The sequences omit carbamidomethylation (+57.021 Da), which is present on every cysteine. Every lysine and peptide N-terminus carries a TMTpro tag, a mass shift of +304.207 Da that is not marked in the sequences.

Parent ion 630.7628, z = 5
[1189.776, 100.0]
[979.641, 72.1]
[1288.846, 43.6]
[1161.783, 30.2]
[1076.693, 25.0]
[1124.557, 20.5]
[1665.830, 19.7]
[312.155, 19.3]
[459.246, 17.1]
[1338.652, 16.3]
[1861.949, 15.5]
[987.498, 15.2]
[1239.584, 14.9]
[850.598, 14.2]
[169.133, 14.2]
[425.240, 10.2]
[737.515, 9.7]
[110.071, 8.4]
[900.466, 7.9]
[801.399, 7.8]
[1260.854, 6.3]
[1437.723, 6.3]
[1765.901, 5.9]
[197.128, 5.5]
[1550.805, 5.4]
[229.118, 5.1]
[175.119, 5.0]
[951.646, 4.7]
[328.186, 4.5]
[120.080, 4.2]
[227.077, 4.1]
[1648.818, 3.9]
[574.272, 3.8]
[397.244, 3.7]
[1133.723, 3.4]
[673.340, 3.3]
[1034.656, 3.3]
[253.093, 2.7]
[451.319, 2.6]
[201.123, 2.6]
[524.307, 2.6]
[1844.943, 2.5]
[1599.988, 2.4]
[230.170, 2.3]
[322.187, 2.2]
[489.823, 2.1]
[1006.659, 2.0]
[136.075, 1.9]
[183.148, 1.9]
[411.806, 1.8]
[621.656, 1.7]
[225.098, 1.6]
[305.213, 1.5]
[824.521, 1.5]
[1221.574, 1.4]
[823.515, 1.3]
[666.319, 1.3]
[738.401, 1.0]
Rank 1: KIEPLVPVDLVVDHSVQVDHFR - 99%
Elemental formula: C132[13C]14H235N33[15N]4O39
Calculated mass: 3148.7894 Da
Precursor mass error: -3.7 ppm
Matched intensity: 93%
Bond coverage: 20 of 21
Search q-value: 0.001
Observed mass: 3148.778 Da
Assigned peaks:
[1189.776, 100.0] "b5"
[979.641, 72.1] "b3"
[1288.846, 43.6] "b6"
[1161.783, 30.2] "a5"
[1076.693, 25.0] "b4"
[1124.557, 20.5] "y9"
[1665.830, 19.7] "y14"
[312.155, 19.3] "internal PVD"
[459.246, 17.1] "y3"
[1338.652, 16.3] "y11"
[1861.949, 15.5] "y16"
[987.498, 15.2] "y8"
[1239.584, 14.9] "y10"
[850.598, 14.2] "b2"
[169.133, 14.2] "internal VP-CO"
[425.240, 10.2] "internal PVDL"
[737.515, 9.7] "b1"
[110.071, 8.4] "imm. H"
[900.466, 7.9] "y7"
[801.399, 7.8] "y6"
[1260.854, 6.3] "a6"
[1437.723, 6.3] "y12"
[1765.901, 5.9] "unassigned"
[197.128, 5.5] "internal VP"
[1550.805, 5.4] "y13"
[229.118, 5.1] "internal DL"
[175.119, 5.0] "y1"
[951.646, 4.7] "a3"
[328.186, 4.5] "internal VDL"
[120.080, 4.2] "imm. F"
[227.077, 4.1] "unassigned"
[1648.818, 3.9] "y14-NH3"
[574.272, 3.8] "y4"
[397.244, 3.7] "unassigned"
[1133.723, 3.4] "unassigned"
[673.340, 3.3] "y5"
[1034.656, 3.3] "unassigned"
[253.093, 2.7] "internal DH"
[451.319, 2.6] "unassigned"
[201.123, 2.6] "internal DL-CO"
[524.307, 2.6] "internal PVDLV"
[1844.943, 2.5] "unassigned"
[1599.988, 2.4] "b9"
[230.170, 2.3] "unassigned"
[322.187, 2.2] "y2"
[489.823, 2.1] "unassigned"
[1006.659, 2.0] "unassigned"
[136.075, 1.9] "unassigned"
[183.148, 1.9] "unassigned"
[411.806, 1.8] "unassigned"
[621.656, 1.7] "unassigned"
[225.098, 1.6] "internal HS"
[305.213, 1.5] "cleaved tag"
[824.521, 1.5] "unassigned"
[1221.574, 1.4] "y10-H2O"
[823.515, 1.3] "unassigned"
[666.319, 1.3] "unassigned"
[738.401, 1.0] "unassigned"

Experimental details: The proteins were cleaved with trypsin. Spectrometer: Orbitrap Exploris 480. Fragment peaks have been charge-reduced to 1+ wherever their charge could be determined.